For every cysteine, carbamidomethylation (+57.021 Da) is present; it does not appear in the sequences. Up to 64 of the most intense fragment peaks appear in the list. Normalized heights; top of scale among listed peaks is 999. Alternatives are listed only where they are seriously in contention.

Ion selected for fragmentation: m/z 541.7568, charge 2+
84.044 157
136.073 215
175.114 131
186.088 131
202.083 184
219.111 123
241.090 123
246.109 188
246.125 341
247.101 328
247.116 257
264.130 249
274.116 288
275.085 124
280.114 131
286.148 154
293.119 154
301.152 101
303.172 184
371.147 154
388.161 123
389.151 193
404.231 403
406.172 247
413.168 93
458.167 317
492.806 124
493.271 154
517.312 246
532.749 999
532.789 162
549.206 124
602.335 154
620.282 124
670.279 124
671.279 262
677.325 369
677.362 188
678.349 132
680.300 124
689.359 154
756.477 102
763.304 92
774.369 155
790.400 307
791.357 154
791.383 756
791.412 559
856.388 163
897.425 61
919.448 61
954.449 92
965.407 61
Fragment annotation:
404.231,y3
517.312,y4
791.383,y6
954.449,y7
406.172,b3
286.148,y2-NH3
774.369,y6-NH3
274.116,b2-H2O
388.161,b3-H2O
389.151,b3-NH3
763.304,b6-NH3
264.130,a2
532.749,precursor-H2O^2
84.044,imm(Q-NH3)
136.073,imm(Y)
Peptide call: QYNCLTQR [0.99]
PTMs: only the fixed ones | Elemental formula: C44H71N15O15S | Theoretical neutral mass: 1081.4975 Da | Taxon: Homo sapiens | Order taken from the database: T6-R8

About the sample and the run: The sample was sourced from Homo sapiens. Shotgun proteome profiling of a human induced pluripotent stem cell line using a long monolithic silica C18 column without prefractionation. Replicate injections were measured to build a protein database; no experimental comparison is designed. Recorded for this sample: material: induced pluripotent stem cells; strain: 32R1-P32. Cleavage enzyme: trypsin. Mass spectrometer used: TripleTOF 5600.